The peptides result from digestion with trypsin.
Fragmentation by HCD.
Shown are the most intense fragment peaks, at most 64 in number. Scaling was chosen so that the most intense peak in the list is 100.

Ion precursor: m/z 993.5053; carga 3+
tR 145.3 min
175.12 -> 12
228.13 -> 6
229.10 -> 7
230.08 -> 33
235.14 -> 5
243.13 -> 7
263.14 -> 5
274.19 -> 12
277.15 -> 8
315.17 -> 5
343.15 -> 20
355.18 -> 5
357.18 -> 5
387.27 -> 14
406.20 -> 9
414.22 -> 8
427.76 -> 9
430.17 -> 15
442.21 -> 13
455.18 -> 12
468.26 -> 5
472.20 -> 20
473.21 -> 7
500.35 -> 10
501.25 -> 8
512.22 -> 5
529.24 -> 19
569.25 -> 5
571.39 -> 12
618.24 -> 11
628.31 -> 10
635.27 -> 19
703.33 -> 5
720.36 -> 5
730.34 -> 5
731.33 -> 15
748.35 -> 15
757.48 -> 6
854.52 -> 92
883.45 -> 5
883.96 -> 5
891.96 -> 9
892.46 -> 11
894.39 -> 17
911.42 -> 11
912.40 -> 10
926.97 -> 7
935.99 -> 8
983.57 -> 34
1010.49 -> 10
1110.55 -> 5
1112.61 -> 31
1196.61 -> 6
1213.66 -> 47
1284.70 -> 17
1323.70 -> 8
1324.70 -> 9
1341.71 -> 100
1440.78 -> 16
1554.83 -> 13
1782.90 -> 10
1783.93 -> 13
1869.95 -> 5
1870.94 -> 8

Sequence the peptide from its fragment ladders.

The 3+ precursor ion, m/z 993.5053, has neutral mass 2977.494 Da.

y series, read from the C-terminus, starting from water plus a proton (19.018):
y1 175.12: +156.10 = R
y2 274.19: +99.07 = V
y3 387.27: +113.08 = L/I
y4 500.35: +113.08 = L/I
y5 571.39: +71.04 = A
y6 757.48: +186.09 = W
y7 854.52: +97.04 = P
y8 983.57: +129.05 = E
y9 1112.61: +129.04 = E
y10 1213.66: +101.05 = T
y11 1284.70: +71.04 = A
y12 1341.71: +57.01 = G
y13 1440.78: +99.07 = V
y14 1554.83: +114.05 = N
y16 1782.90: +228.07 = tentatively N + N
y17 1869.95: +87.05 = S
Step from the final y ion to the whole peptide (MH+): 1108.55 = residues left unassigned

b ladder as read from the N-terminus, with a proton (1.007) as the base:
b2 230.08: +229.07 = possibly D + N (order not shown)
b4 472.20: +242.12 = possibly E + L/I, or K + N, or N + Q (order not shown)
b5 635.27: +163.07 = Y
b6 748.35: +113.08 = L/I
b7 911.42: +163.07 = Y
b8 1010.49: +99.07 = V

From b 1010.49, y 1869.95 and the neutral mass: 99.07 = V

Reading, N- to C-terminus: [229.07 Da][242.12 Da]YLYVVS[228.07 Da]NVGATEEPWALLVR (unresolved stretches are given as masses). Any L could be I.

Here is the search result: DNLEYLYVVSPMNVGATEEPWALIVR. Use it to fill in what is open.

DN accounts for the 229.07 gap (calc. 229.070).
LE accounts for the 242.12 gap (calc. 242.127).
PM accounts for the 228.07 gap (calc. 228.093).
Whole peptide: calculated 2977.490 Da, measured 2977.494.

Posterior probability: 98%
What each peak is: 1341.71 = y12 | 854.52 = y7 | 1213.66 = y10 | 983.57 = y8 | 230.08 = b2 | 1112.61 = y9 | 472.20 = b4 | 635.27 = b5 | 1284.70 = y11 | 894.39 = b7-NH3 | 1440.78 = y13 | 748.35 = b6 | 430.17 = internal SPMN | 731.33 = b6-NH3 | 387.27 = y3 | 442.21 = internal PMNV | 1554.83 = y14 | 571.39 = y5 | 175.12 = y1 | 274.19 = y2 | 455.18 = b4-NH3 | 911.42 = b7 | 618.24 = b5-NH3 | 892.46 = y16^2+ iso1 | 1782.90 = y16 | 500.35 = y4 | 1010.49 = b8 | 1324.70 = y12-NH3 | 891.96 = y16^2+ | 427.76 = y7^2+ | 406.20 = internal LEY | 1870.94 = y17 iso1 | 1323.70 = y12-H2O | 277.15 = internal YL | 243.13 = internal LE | 926.97 = y17-NH3^2+ | 229.10 = internal PM | 757.48 = y6 | 228.13 = internal NL | 235.14 = internal YV-CO | 263.14 = internal YV | 355.18 = internal PWA | 468.26 = internal PWAL | 1869.95 = y17 | 357.18 = internal NLE | 720.36 = a6 | 730.34 = b6-H2O | 883.45 = y16-NH3^2+ | 315.17 = a3